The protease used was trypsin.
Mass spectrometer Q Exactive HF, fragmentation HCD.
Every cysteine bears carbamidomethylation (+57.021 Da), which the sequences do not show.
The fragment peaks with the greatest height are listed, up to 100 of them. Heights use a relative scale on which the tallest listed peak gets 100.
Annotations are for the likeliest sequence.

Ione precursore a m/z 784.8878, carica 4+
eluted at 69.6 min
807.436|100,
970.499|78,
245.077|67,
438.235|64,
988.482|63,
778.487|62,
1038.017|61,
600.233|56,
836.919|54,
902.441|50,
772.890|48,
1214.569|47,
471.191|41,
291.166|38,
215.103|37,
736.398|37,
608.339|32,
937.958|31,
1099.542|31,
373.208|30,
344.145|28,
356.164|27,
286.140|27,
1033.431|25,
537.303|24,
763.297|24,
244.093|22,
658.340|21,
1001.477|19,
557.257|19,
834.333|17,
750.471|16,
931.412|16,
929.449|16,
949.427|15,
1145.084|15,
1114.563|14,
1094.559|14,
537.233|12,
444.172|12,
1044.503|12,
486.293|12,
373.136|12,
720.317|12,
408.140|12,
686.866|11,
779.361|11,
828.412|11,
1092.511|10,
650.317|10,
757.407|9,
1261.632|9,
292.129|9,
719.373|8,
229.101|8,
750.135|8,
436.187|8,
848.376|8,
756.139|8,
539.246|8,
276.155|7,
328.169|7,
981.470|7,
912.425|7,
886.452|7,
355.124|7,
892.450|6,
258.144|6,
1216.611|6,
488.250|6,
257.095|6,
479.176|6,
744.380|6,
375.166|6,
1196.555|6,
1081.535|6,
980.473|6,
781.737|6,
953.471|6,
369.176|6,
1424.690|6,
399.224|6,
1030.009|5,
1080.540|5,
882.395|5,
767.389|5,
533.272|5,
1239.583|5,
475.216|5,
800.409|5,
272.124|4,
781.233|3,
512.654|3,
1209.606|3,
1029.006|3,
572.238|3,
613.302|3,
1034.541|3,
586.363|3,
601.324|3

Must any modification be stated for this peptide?
No, nothing to report.

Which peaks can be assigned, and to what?
  988.482 y(17)++
  1038.017 y(18)++
  836.919 y(14)++
  902.441 y(15)++
  772.890 y(13)++
  937.958 y(16)++
  244.093 b(3)
  557.257 b(6)
  931.412 b(9)-H2O
  929.449 y(16)-NH3++
  949.427 b(9)
  1145.084 y(20)++
  1094.559 y(19)++
  537.233 y(4)
  444.172 b(5)
  1044.503 b(10)-H2O
  373.136 b(4)
  720.317 b(7)
  686.866 y(11)++
  779.361 y(6)
  828.412 y(14)-NH3++
  650.317 y(5)
  436.187 y(3)
  848.376 b(8)
  539.246 b(6)-H2O
  276.155 y(2)
  355.124 b(4)-H2O
  892.450 y(7)
  258.144 y(2)-H2O
  744.380 y(12)++
  272.124 internal-AEA
  1029.006 y(18)-H2O++

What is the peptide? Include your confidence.
DGAEALYQTIVTAMQGDRPQVLELTCEK
Posterior probability: 99%